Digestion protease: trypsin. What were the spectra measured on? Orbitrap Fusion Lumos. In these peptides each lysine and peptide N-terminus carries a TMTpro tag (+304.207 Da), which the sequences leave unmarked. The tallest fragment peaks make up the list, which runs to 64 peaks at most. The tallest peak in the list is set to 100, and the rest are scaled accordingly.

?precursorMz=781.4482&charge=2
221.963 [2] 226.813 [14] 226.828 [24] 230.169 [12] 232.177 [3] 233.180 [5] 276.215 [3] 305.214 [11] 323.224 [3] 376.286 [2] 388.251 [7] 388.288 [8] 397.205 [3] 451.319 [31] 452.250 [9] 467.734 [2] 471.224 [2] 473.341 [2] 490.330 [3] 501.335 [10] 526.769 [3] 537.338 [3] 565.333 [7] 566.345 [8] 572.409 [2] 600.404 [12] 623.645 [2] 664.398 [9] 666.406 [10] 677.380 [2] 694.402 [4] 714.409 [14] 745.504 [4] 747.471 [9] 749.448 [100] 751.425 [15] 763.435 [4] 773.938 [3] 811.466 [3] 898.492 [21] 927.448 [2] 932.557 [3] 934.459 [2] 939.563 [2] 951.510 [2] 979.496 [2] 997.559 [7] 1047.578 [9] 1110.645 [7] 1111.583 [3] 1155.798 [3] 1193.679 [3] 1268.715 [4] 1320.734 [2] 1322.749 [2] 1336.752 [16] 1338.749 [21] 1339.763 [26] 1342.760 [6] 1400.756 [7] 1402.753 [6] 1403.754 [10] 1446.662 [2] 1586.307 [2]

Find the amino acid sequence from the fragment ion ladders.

Taking the precursor at m/z 781.4482 with its charge of 2+, we get a neutral mass of 1560.882 Da.

y fragments, read from the C-terminus, starting with one water and one proton (19.018):
y1 451.319: +432.301 = K(+304.21)
y2 566.345: +115.026 = D
y3 694.402: +128.057 = Q
y4 751.425: +57.023 = G
y5 898.492: +147.067 = F
y6 997.559: +99.067 = V
y7 1110.645: +113.086 = L/I
Step from the last y ion to MH+: 451.24 = M(+15.99) with the terminal +304.21

b ions, from the N-terminus, starting at a proton (1.007):
b1 452.250: +451.243 = M(+15.99) with the terminal +304.21
b2 565.333: +113.083 = L/I
b3 664.398: +99.065 = V
b4 811.466: +147.068 = F
b 1111.583: +300.117 = a gap (could be H + Y, or N + W, in either order)
How far from the last b ion to MH+ minus water? 432.30 = K(+304.21)

The matching peptide is M[Oxidation]LVFGQDK; 1560.883 Da is its calculated mass. The steps do not tell L from I, so the letters chosen there are not shown by the ladders.

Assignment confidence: high, 99%
Interpreted peaks: 305.214 -> whole tag; 451.319 -> y1; 452.250 -> b1; 501.335 -> b2-CH4SO; 537.338 -> a2; 565.333 -> b2; 566.345 -> y2; 600.404 -> b3-CH4SO; 664.398 -> b3; 677.380 -> y3-NH3; 694.402 -> y3; 747.471 -> b4-CH4SO; 749.448 -> p-CH4SO 2+; 751.425 -> y4; 811.466 -> b4; 898.492 -> y5; 997.559 -> y6; 1047.578 -> b7-CH4SO; 1110.645 -> y7; 1111.583 -> b7